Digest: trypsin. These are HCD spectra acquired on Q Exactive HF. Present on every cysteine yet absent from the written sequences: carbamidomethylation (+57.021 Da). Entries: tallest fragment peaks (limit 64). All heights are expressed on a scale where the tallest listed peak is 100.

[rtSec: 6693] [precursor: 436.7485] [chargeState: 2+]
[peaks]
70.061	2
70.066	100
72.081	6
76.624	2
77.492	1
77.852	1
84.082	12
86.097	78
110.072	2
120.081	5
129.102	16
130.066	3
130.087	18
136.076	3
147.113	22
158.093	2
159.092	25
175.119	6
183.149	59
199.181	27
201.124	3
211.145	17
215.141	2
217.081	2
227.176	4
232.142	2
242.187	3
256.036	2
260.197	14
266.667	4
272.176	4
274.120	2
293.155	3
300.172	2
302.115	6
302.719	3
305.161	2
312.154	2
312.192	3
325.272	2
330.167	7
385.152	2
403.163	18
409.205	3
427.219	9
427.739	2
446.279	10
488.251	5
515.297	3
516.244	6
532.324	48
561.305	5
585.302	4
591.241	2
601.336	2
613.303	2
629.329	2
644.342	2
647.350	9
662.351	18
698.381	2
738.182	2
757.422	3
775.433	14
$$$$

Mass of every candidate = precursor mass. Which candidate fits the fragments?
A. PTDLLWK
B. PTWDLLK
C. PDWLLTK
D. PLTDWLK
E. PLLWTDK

Selected: D, PLTDWLK.

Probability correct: 99%
Peak identities:
y1: 147.11
y2: 260.20
y3: 446.28
y4: 561.31
y5: 662.35
y6: 775.43
b2: 211.15
b3: 312.19
b4: 427.22
b5: 613.30
y1-H2O: 129.10
y1-NH3: 130.09
y2-H2O: 242.19
y5-H2O: 644.34
y6-H2O: 757.42
b4-H2O: 409.21
a2: 183.15
a5: 585.30
p-H2O^2: 427.74
int(LT): 215.14
int(TD): 217.08
int(WL-CO): 272.18
int(DW-CO): 274.12
int(WL): 300.17
int(DW): 302.12
int(LTD-H2O): 312.15
int(LTD): 330.17
int(TDW-H2O): 385.15
int(TDW): 403.16
int(LTDW): 516.24
imm. P: 70.07
imm. K-NH3: 84.08
imm. L/I: 86.10
imm. W: 159.09